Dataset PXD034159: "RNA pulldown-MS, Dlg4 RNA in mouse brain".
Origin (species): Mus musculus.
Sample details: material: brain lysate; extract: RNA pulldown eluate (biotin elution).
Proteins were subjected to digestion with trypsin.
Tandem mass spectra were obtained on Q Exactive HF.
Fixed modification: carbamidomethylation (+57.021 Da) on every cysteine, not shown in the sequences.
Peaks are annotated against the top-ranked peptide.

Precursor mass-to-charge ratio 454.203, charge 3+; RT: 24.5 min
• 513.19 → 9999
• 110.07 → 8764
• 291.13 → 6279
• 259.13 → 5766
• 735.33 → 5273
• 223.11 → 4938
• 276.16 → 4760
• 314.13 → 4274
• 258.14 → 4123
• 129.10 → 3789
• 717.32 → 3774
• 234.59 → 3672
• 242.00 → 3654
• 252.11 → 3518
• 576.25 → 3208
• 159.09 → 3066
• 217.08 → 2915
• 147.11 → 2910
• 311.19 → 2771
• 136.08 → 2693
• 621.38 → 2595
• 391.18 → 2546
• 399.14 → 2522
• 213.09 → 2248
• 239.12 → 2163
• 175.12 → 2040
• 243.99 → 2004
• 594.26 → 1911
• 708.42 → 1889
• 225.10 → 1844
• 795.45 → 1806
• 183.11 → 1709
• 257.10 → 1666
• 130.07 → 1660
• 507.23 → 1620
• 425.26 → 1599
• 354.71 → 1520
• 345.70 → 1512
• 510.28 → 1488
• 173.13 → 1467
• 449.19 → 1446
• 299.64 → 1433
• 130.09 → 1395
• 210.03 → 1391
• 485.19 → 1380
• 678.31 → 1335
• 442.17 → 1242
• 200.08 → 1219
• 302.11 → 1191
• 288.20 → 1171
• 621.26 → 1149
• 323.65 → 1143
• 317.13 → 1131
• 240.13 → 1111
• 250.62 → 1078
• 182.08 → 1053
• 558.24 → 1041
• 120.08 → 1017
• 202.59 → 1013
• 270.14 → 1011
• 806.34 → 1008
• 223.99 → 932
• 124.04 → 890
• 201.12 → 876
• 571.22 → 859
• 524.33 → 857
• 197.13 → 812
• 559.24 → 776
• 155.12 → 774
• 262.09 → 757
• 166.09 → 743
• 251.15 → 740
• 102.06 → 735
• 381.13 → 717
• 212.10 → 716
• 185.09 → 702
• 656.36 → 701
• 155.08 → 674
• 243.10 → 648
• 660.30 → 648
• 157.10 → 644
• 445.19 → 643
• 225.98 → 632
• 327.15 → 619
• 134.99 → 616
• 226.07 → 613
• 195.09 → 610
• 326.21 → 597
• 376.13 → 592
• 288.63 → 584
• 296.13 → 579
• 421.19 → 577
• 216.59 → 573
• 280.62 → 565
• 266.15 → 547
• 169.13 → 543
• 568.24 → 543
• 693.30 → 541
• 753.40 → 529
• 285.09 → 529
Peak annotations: y1 = 147.11 | y2 = 276.16 | y3 = 391.18 | y5 = 678.31 | y6 = 735.33 | b2 = 252.11 | b3 = 399.14 | b3²⁺ = 200.08 | b4 = 513.19 | b4²⁺ = 257.10 | y1-H2O = 129.10 | y1-NH3 = 130.09 | y2-H2O = 258.14 | y2-NH3 = 259.13 | y4-NH3²⁺ = 280.62 | y5-H2O = 660.30 | y6-H2O = 717.32 | b3-H2O = 381.13 | b4-CH4SO = 449.19 | a4 = 485.19 | internal NM[Oxidation]N = 376.13 | imm(E) = 102.06 | imm(H) = 110.07 | imm(W) = 159.09
Leading candidate: HNM[Oxidation]NIGTWDEK, confident, 99%
Chemical formula: C57H85N17O20S; Calculated monoisotopic mass: 1359.5877 Da; Bonds covered: 8 of 10; Taxon: Mus musculus
Likely interfering peptide: LSSPVLHR/2 at m/z 454.77, with y1 = 175.12 | b2 = 201.12 | y3 = 425.26 | y4 = 524.33 | y5 = 621.38 | y6 = 708.42 | y7 = 795.45